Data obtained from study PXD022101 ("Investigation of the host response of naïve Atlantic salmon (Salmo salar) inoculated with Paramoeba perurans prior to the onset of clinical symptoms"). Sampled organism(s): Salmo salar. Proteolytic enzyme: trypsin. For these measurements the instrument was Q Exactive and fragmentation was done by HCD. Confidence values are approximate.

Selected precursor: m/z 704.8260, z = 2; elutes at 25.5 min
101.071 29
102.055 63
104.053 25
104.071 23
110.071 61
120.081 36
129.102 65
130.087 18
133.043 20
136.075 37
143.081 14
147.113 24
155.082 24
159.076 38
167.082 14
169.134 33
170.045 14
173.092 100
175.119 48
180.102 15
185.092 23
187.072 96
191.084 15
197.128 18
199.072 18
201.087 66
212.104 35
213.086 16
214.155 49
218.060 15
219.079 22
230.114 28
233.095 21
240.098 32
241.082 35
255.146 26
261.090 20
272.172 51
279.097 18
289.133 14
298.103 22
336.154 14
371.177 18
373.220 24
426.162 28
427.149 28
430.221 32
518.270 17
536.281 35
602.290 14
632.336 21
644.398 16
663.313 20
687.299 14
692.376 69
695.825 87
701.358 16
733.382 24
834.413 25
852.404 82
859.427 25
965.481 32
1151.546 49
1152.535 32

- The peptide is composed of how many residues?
  Residues: 12.

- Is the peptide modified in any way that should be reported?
  Affirmative: carbamidomethylation on C6.

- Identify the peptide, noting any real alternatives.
  * QEGELC(+57.02)GVYTPR (confidence 0.90)

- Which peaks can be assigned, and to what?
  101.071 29 a1
102.055 63 imm. E
104.053 25 unknown
104.071 23 unknown
110.071 61 unknown
120.081 36 unknown
129.102 65 unknown
130.087 18 unknown
133.043 20 imm. C(cam)
136.075 37 imm. Y
143.081 14 unknown
147.113 24 unknown
155.082 24 unknown
159.076 38 unknown
167.082 14 unknown
169.134 33 unknown
170.045 14 unknown
173.092 100 unknown
175.119 48 y1
180.102 15 unknown
185.092 23 unknown
187.072 96 unknown
191.084 15 unknown
197.128 18 unknown
199.072 18 unknown
201.087 66 unknown
212.104 35 unknown
213.086 16 unknown
214.155 49 unknown
218.060 15 unknown
219.079 22 unknown
230.114 28 a2
233.095 21 unknown
240.098 32 b2-H2O
241.082 35 b2-NH3
255.146 26 y2-NH3
261.090 20 unknown
272.172 51 y2
279.097 18 unknown
289.133 14 unknown
298.103 22 b3-NH3
336.154 14 unknown
371.177 18 unknown
373.220 24 y3
426.162 28 b4-H2O
427.149 28 b4-NH3
430.221 32 unknown
518.270 17 y4-H2O
536.281 35 y4
602.290 14 unknown
632.336 21 unknown
644.398 16 unknown
663.313 20 unknown
687.299 14 unknown
692.376 69 y6
695.825 87 precursor-H2O++
701.358 16 unknown
733.382 24 unknown
834.413 25 unknown
852.404 82 y7
859.427 25 unknown
965.481 32 y8
1151.546 49 y10
1152.535 32 unknown

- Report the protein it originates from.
  Insulin-like growth factor-binding protein 2-A (LOC123723654, A0ABM3D4X9), residues 72 to 83; the same sequence is also encoded elsewhere (other genes: 1).